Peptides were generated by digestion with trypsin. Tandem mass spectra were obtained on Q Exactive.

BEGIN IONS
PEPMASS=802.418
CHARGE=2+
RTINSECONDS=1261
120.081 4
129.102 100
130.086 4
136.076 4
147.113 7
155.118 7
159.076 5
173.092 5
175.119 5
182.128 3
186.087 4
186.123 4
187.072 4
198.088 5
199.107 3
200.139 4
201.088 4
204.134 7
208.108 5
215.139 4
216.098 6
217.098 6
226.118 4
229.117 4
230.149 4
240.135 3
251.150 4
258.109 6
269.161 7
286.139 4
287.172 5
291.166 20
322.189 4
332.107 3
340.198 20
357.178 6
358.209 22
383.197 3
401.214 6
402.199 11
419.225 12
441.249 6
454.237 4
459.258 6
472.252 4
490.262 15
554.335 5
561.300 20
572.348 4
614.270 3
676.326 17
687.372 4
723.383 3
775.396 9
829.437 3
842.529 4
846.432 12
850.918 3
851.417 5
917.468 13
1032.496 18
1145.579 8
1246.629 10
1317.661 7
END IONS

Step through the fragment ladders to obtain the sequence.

The precursor has m/z 802.418 and charge 2+, which gives a neutral mass of 1602.821 Da.

Reading the y ions from the C-terminus, with water plus a proton (19.018) as the start:
y1 147.113: +128.095 = K
y2 204.134: +57.021 = G
y3 291.166: +87.032 = S
y4 419.225: +128.059 = Q
y5 490.262: +71.037 = A
y6 561.300: +71.038 = A
y7 676.326: +115.026 = D
y8 775.396: +99.070 = V
y9 846.432: +71.036 = A
y10 917.468: +71.036 = A
y11 1032.496: +115.028 = D
y12 1145.579: +113.083 = L/I
y13 1246.629: +101.050 = T
y14 1317.661: +71.032 = A
How far from the last y ion to MH+? 286.17 = an unresolved gap

Series: b; read from: N-terminus; start: a proton (1.007):
b2 159.076: +158.069 = maybe A + S, or G + T; order not shown
b3 287.172: +128.096 = K
b4 358.209: +71.037 = A
b5 459.258: +101.049 = T
b7 687.372: +228.114 = maybe D + L/I, or E + V; order not shown
b9 829.437: +142.065 = a gap consistent with A + A

These singly charged ions give only part of the sequence: {158.069}KATLDAAVDAAQSGK. Leu and Ile weigh the same, so both are written L.

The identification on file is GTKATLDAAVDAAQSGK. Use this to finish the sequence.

- GT: calculated 158.069, observed 158.069
Its calculated mass is 1602.821 Da, and the precursor gives 1602.821.

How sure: firm
Peak annotations: 129.102 y1-H2O | 130.086 y1-NH3 | 147.113 y1 | 159.076 b2 | 173.092 AT internal | 186.123 y2-H2O | 187.072 DA internal | 198.088 QS-H2O internal | 200.139 KA internal | 204.134 y2 | 215.139 TL internal | 216.098 QS internal | 229.117 LD internal | 230.149 TK internal | 258.109 DAA internal | 269.161 b3-H2O | 286.139 AVD internal | 287.172 b3 | 291.166 y3 | 340.198 b4-H2O | 357.178 DAAV internal | 358.209 b4 | 401.214 y4-H2O | 402.199 y4-NH3 | 419.225 y4 | 441.249 b5-H2O | 459.258 b5 | 472.252 y5-H2O | 490.262 y5 | 554.335 b6-H2O | 561.300 y6 | 676.326 y7 | 687.372 b7 | 723.383 y15++ | 775.396 y8 | 829.437 b9 | 846.432 y9 | 917.468 y10 | 1032.496 y11 | 1145.579 y12 | 1246.629 y13 | 1317.661 y14